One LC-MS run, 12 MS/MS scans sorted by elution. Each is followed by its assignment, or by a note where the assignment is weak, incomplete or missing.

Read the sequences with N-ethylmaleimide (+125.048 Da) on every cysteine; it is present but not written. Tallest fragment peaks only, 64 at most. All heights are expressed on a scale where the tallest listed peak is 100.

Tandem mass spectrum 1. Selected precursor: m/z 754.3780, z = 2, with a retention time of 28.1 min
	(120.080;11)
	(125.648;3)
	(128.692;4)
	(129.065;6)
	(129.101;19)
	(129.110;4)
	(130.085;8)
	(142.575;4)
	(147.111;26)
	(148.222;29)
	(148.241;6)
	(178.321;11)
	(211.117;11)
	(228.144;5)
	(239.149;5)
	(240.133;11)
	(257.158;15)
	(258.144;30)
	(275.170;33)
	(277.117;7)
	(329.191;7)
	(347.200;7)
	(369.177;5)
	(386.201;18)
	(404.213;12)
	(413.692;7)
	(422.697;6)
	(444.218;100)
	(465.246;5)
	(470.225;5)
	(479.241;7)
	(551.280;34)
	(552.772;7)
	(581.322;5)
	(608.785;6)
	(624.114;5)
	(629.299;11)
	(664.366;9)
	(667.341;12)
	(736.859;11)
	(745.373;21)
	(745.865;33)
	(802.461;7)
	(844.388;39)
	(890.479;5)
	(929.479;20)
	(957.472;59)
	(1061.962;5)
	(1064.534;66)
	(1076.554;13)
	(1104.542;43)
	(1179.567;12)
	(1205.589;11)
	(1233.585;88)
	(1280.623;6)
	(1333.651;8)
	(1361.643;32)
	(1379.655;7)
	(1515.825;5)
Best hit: ARTDGQSQIFEQK
Certainty: 0.99
Chemical formula: C63H102N20O23
Precursor mass error: -0.8 ppm
Backbone bonds with an ion: 9 of 12
Protein match: PapD-like protein (FGENESH: predicted gene_14.173, A0A0K3CPZ4)
Ions assigned:
120.080  immonium F
129.101  y1-18
130.085  y1-17
147.111  y1
211.117  b2-17
228.144  b2
257.158  y2-18
258.144  y2-17
275.170  y2
277.117  internal-FE
329.191  b3
386.201  y3-18
404.213  y3
413.692  b8-18^2
422.697  b8^2
444.218  b4
479.241  b9^2
551.280  y4
552.772  b10^2
608.785  b11-17^2
629.299  b6
664.366  y5
745.373  precursor-18^2
745.865  precursor-17^2
844.388  b8
929.479  a9
957.472  b9
1064.534  y9
1104.542  b10
1179.567  y10
1205.589  a11
1233.585  b11
1280.623  y11
1333.651  a12
1361.643  b12

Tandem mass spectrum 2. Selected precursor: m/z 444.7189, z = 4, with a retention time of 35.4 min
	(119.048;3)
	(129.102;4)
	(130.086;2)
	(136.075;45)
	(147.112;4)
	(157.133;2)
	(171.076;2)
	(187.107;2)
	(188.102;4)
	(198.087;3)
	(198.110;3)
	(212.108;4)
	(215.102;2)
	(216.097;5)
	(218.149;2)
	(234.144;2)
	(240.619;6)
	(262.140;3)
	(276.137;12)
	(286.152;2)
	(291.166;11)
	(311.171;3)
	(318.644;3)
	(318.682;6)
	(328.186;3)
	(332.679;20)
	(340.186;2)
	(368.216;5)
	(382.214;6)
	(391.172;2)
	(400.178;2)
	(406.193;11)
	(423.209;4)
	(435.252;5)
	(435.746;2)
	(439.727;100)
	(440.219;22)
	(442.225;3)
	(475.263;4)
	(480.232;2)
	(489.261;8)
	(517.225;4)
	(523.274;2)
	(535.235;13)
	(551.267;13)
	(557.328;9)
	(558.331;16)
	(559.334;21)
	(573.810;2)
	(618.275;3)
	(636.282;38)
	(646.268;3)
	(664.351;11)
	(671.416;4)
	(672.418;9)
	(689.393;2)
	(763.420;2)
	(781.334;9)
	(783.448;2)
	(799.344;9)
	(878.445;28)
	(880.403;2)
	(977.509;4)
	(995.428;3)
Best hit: REHGALVDVYTEDGSK
Certainty: 0.99
Chemical formula: C75H118N22O28
Precursor mass error: -1.2 ppm
Backbone bonds with an ion: 14 of 15
Ions assigned:
129.102  y1-18
130.086  y1-17
136.075  immonium Y
147.112  y1
187.107  internal-VD-28
212.108  b3^2
215.102  internal-VD
234.144  y2
240.619  b4^2
276.137  b5^2
286.152  b2
291.166  y3
318.644  y6^2
328.186  internal-LVD
332.679  b6^2
382.214  b7^2
391.172  y7-18^2
400.178  y7^2
406.193  y4
423.209  b3
439.727  b8^2
440.219  precursor-18^4
480.232  b4
489.261  b9^2
517.225  y5-18
523.274  a5
535.235  y5
551.267  b5
618.275  y6-18
636.282  y6
664.351  b6
763.420  b7
781.334  y7-18
799.344  y7
878.445  b8
880.403  y8-18
977.509  b9
995.428  y9-18

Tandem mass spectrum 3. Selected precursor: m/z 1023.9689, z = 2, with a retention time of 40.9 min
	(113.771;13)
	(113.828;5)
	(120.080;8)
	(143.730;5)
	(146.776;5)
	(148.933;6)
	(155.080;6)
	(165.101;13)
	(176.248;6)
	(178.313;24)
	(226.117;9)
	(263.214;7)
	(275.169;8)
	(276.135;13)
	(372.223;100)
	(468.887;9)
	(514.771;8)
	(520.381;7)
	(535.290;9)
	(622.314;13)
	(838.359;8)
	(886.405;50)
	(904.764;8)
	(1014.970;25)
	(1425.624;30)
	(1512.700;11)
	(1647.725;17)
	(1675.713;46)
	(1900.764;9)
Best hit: FQPGTRPNPCSDSYPGAK
Certainty: 0.90
Chemical formula: C89H131N25O29S
Precursor mass error: -1.6 ppm
Backbone bonds with an ion: 5 of 17
Ions assigned:
120.080  immonium F
155.080  internal-PG
226.117  internal-QP
275.169  y3
276.135  b2
372.223  y4
535.290  y5
622.314  y6
838.359  b14^2
886.405  y16^2
1014.970  precursor-18^2
1425.624  b12
1647.725  a14
1675.713  b14

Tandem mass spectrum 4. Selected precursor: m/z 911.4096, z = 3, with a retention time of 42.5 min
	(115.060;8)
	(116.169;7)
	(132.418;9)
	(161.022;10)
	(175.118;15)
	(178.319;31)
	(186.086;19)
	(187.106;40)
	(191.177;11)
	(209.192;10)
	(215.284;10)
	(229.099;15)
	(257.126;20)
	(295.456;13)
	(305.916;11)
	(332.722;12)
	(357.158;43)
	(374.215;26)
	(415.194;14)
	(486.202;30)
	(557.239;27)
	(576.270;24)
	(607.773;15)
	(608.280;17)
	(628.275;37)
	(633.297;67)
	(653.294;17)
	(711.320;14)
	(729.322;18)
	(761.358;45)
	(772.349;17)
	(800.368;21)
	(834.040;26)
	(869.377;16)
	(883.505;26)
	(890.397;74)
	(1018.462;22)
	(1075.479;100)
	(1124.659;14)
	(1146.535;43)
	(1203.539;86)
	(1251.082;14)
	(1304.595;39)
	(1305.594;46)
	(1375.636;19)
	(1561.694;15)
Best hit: DVPMQEAATASAGQATGAGQEQGSDQAR
Certainty: 0.90
Chemical formula: C107H174N36O46S
Precursor mass error: -1.2 ppm
Backbone bonds with an ion: 12 of 27
Protein match: HECT-type E3 ubiquitin transferase (FGENESH: predicted gene_6.181, A0A0K3CEP6)
Ions assigned:
175.118  y1
186.086  internal-GQ
187.106  a2
229.099  internal-PM
257.126  internal-AGQ
357.158  internal-PMQ
374.215  y3
486.202  internal-PMQE
557.239  internal-PMQEA
576.270  y5
628.275  internal-PMQEAA
633.297  y6
761.358  y7
772.349  y16-17^2
890.397  y8
1018.462  y9
1075.479  y10
1146.535  y11
1203.539  y12
1304.595  y13
1305.594  y13 13C
1375.636  y14

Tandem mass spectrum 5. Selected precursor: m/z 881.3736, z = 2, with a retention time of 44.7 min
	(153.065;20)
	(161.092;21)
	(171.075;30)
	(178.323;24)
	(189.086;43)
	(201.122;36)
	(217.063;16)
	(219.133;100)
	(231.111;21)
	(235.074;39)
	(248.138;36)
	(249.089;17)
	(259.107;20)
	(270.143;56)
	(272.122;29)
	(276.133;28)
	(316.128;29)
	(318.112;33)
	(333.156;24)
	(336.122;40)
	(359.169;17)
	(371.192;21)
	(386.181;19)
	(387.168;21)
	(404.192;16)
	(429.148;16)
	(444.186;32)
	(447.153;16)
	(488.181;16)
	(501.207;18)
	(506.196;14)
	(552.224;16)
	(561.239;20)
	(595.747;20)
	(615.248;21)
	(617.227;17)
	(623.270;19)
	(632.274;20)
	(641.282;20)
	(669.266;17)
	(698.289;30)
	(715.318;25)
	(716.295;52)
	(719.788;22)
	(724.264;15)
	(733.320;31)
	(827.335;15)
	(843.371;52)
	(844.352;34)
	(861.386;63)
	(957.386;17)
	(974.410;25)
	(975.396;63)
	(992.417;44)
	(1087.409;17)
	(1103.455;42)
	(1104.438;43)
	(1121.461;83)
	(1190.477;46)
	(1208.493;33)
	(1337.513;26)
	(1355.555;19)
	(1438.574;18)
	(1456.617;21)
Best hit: QFGAGGNTQMESM[Oxidation]TSTV
Certainty: 0.99
Chemical formula: C70H112N20O29S2
Precursor mass error: -1.1 ppm
Backbone bonds with an ion: 11 of 16
Ions assigned:
161.092  internal-TS-28
171.075  internal-TS-18
189.086  internal-TS
201.122  y2-18
217.063  internal-SM[Oxidation]-18
219.133  y2
235.074  internal-SM[Oxidation]
248.138  a2
249.089  internal-M[Oxidation]T
259.107  b2-17
276.133  b2
316.128  b3-17
318.112  internal-SM[Oxidation]T-18
333.156  b3
336.122  internal-SM[Oxidation]T
386.181  b4-18
387.168  b4-17
404.192  b4
444.186  b5-17
501.207  b6-17
615.248  b7-17
623.270  y6-18
632.274  b7
641.282  y6
715.318  b8-18
716.295  b8-17
733.320  b8
843.371  b9-18
844.352  b9-17
861.386  b9
974.410  b10-18
975.396  b10-17
992.417  b10
1103.455  b11-18
1104.438  b11-17
1121.461  b11
1190.477  b12-18
1208.493  b12
1337.513  b13-18
1355.555  b13
1438.574  b14-18

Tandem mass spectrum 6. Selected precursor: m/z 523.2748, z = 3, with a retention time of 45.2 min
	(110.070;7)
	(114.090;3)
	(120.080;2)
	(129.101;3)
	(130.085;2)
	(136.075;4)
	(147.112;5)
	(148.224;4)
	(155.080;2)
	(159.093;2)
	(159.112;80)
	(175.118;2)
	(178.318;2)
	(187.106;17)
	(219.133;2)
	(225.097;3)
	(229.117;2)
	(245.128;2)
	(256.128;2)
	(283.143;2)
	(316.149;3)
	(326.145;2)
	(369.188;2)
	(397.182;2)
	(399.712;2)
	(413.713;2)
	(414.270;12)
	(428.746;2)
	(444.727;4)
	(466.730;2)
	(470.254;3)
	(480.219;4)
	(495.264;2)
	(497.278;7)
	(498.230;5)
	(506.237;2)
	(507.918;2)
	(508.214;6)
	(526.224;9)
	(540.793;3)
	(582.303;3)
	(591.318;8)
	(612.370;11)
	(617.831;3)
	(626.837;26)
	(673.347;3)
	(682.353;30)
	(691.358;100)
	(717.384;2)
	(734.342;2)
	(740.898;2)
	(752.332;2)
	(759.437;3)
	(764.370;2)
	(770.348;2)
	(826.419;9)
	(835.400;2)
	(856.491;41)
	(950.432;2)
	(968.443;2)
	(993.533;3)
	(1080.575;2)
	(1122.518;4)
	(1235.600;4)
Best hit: SVEATSHPFPTPGIK
Certainty: 0.99
Chemical formula: C71H110N18O22
Precursor mass error: -1.0 ppm
Backbone bonds with an ion: 12 of 14
Ions assigned:
110.070  immonium H
120.080  immonium F
129.101  y1-18
130.085  y1-17
147.112  y1
155.080  internal-PG
159.112  y3^2
187.106  b2
225.097  internal-SH
229.117  internal-VE
245.128  internal-PF
256.128  internal-TPG
316.149  b3
326.145  internal-TSH
397.182  internal-ATSH
414.270  y4
428.746  y8^2
497.278  y9^2
540.793  y10^2
591.318  y11^2
612.370  y6
617.831  y12-18^2
626.837  y12^2
682.353  y13-18^2
691.358  y13^2
740.898  y14^2
759.437  y7
856.491  y8
1080.575  y10

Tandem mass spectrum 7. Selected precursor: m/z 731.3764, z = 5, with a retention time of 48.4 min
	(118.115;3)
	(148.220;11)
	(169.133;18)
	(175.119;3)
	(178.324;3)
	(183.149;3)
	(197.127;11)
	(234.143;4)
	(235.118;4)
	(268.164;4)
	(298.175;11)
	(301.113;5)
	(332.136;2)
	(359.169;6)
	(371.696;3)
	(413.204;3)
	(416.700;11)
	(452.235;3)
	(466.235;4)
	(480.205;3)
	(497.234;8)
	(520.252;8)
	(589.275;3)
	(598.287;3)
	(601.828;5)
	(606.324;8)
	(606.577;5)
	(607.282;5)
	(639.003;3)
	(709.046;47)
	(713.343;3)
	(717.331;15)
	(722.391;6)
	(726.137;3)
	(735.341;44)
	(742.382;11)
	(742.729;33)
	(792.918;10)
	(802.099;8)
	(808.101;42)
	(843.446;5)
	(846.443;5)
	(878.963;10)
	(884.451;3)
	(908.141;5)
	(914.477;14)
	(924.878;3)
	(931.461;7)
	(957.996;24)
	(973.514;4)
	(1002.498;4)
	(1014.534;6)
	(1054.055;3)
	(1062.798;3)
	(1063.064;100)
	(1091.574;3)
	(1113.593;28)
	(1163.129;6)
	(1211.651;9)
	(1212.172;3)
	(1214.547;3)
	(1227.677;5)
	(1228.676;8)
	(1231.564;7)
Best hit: HPDAVSQPVANDPVTPLSAATPRPQQVHPSAPSQR
Certainty: 0.99
Chemical formula: C157H250N50O51
Precursor mass error: -1.4 ppm
Backbone bonds with an ion: 20 of 34
Ions assigned:
169.133  internal-PV-28
175.119  y1
197.127  internal-PV
235.118  b2
268.164  internal-PVA
298.175  internal-PVT
301.113  internal-AND
332.136  b3-18
359.169  b7-18^2
371.696  y7^2
413.204  internal-DPVT
416.700  b8^2
466.235  b9^2
497.234  internal-PVAND
520.252  b5
589.275  b6-18
607.282  b6
639.003  y18^3
709.046  y20^3
717.331  b7-18
735.341  b7
742.382  y7
742.729  y21^3
792.918  y14^2
808.101  y23^3
843.446  y15^2
846.443  y24^3
878.963  y16^2
884.451  y25^3
908.141  y26^3
914.477  y17^2
931.461  b9
957.996  y18^2
973.514  y28^3
1002.498  b10
1014.534  y19^2
1054.055  y20-18^2
1063.064  y20^2
1113.593  y21^2
1163.129  y22^2
1211.651  y23^2
1214.547  b12-17
1231.564  b12

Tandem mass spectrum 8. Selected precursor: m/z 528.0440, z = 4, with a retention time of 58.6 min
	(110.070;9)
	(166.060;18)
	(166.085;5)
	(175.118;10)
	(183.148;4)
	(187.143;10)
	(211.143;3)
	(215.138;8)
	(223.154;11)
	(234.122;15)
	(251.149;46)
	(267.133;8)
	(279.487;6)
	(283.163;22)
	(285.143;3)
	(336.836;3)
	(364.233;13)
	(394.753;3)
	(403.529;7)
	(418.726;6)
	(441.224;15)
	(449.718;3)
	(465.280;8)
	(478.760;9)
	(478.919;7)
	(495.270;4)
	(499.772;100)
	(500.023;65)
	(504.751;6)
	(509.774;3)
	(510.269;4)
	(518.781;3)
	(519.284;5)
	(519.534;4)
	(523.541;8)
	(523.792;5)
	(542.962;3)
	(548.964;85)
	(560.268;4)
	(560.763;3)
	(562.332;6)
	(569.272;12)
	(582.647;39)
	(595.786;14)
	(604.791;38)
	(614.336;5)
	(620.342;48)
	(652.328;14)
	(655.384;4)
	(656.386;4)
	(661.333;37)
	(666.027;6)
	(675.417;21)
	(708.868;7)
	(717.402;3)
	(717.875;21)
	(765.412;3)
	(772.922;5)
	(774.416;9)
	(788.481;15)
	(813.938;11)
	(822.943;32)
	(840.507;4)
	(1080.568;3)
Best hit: IHLTPLLLAEGDRDAYRR
Certainty: 0.99
Chemical formula: C93H153N29O27
Precursor mass error: -1.0 ppm
Backbone bonds with an ion: 13 of 17
Protein match: NADH dehydrogenase [ubiquinone] 1 alpha subcomplex subunit 13 (FGENESH: predicted gene_8.268, A0A0K3CIT1)
Ions assigned:
110.070  immonium H
175.118  y1
183.148  internal-PL-28
187.143  internal-LT-28
211.143  internal-PL
215.138  internal-LT
223.154  a2
251.149  b2
279.487  y6^3
283.163  y4^2
336.836  y8^3
364.233  b3
394.753  b7^2
403.529  y10^3
418.726  y6^2
441.224  y11^3
465.280  b4
478.919  y12^3
499.772  y17^4
500.023  y17^4 13C
504.751  y8^2
523.541  precursor-18^4
523.792  precursor-17^4
548.964  y14^3
560.268  y9-18^2
560.763  y9-17^2
562.332  b5
569.272  y9^2
582.647  y15^3
595.786  y10-18^2
604.791  y10^2
620.342  y16^3
652.328  y11-18^2
661.333  y11^2
666.027  y17^3
675.417  b6
708.868  y12-18^2
717.875  y12^2
765.412  y13-18^2
772.922  b14^2
774.416  y13^2
813.938  y14-18^2
822.943  y14^2

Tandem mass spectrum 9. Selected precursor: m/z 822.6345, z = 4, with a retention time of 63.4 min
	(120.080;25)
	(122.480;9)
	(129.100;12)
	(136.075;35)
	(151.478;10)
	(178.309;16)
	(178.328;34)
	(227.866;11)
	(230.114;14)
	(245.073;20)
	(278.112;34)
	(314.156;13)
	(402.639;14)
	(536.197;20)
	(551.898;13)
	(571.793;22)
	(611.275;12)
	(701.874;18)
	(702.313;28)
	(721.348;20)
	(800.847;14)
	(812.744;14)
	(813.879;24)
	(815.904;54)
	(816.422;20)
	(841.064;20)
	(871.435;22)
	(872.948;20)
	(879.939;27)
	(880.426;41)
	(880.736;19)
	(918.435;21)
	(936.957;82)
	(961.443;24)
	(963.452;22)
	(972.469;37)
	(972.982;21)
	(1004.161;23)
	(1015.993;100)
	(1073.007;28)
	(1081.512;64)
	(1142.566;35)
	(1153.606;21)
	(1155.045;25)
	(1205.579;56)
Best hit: YNEELTQTFMSANQCTGFHTRLEASRK
Certainty: 0.90
Chemical formula: C140H215N41O47S2
Precursor mass error: -1.4 ppm
Backbone bonds with an ion: 12 of 26
Ions assigned:
120.080  immonium F
136.075  immonium Y
230.114  internal-TQ
278.112  b2
536.197  b4
701.874  y12^2
721.348  y18^3
815.904  y13^2
871.435  y14-17^2
879.939  y14^2
880.426  y22^3
936.957  y15^2
961.443  b8-18
972.469  y16^2
1015.993  y17^2
1073.007  y18-17^2
1081.512  y18^2
1155.045  y19^2
1205.579  y20^2

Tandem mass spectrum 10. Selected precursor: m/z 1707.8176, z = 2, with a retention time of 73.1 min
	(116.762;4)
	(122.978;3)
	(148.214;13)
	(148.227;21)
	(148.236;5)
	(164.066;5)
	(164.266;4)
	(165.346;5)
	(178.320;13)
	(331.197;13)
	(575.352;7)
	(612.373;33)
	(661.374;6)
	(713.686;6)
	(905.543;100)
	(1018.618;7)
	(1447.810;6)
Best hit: QGSSNNLNSEAATDSDASFAPSSSAIPPVPALPSK
Certainty: 0.60
Ions assigned:
331.197  y3
575.352  internal-PPVPAL
612.373  y6
905.543  y9
1018.618  y10
1447.810  y15

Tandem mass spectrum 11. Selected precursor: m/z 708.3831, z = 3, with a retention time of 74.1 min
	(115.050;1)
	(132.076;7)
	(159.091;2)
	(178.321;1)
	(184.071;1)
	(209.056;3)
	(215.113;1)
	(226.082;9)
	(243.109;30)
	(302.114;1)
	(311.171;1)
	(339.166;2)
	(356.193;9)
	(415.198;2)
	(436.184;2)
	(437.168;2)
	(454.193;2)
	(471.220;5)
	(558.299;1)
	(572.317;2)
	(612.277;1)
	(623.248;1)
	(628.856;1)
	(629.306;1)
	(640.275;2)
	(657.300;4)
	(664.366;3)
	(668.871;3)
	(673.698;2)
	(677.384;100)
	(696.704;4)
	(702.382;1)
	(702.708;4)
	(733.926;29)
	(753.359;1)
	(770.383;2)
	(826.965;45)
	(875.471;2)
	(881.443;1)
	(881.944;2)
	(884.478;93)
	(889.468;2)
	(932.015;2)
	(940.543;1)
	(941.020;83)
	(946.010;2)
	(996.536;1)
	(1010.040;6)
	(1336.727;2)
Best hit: NQIDWIPLSVGSVRPTQGR
Certainty: 0.90
Chemical formula: C93H151N29O28
Precursor mass error: -0.4 ppm
Backbone bonds with an ion: 8 of 18
Ions assigned:
159.091  immonium W
215.113  a2
226.082  b2-17
243.109  b2
302.114  internal-DW
339.166  b3-17
356.193  b3
415.198  internal-IDW
454.193  b4-17
471.220  b4
558.299  y5
572.317  y11^2
628.856  y12^2
629.306  a5
640.275  b5-17
657.300  b5
668.871  y13-17^2
677.384  y13^2
702.382  precursor-18^3
702.708  precursor-17^3
733.926  y14^2
753.359  b6-17
770.383  b6
826.965  y15^2
875.471  y16-18^2
884.478  y16^2
932.015  y17-18^2
941.020  y17^2
996.536  y18-17^2
1336.727  y13-17

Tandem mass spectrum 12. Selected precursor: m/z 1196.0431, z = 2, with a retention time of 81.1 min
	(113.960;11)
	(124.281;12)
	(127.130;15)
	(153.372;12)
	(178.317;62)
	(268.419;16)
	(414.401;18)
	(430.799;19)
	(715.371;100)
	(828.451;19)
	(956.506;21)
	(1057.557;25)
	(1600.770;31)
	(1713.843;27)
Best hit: TENM[Oxidation]DAIDTCVTGALPSVADAR
Certainty: 0.90
Chemical formula: C97H159N27O39S2
Precursor mass error: -0.6 ppm
Backbone bonds with an ion: 6 of 21
Ions assigned:
715.371  y7
828.451  y8
956.506  y10
1057.557  y11
1600.770  y15
1713.843  y16

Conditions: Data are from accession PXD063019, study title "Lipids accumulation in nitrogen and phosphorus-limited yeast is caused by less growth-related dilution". Species listed for the study: Yarrowia lipolytica and Rhodotorula toruloides. Cryomilled cells lysed in SDS, reduced, NEM-alkylated, methanol-chloroform precipitated, UPS2 spiked, LysC/trypsin digested, medium-pH reverse-phase fractionated into 24 fractions; label-free DDA on nLC-1200 with Orbitrap Fusion Lumos, 90-min gradient. Experimental condition: strain: IFO0880; material: cells; method: label-free data-dependent acquisition, Orbitrap Fusion Lumos. Protein cleavage by trypsin. Tandem mass spectra were obtained by HCD.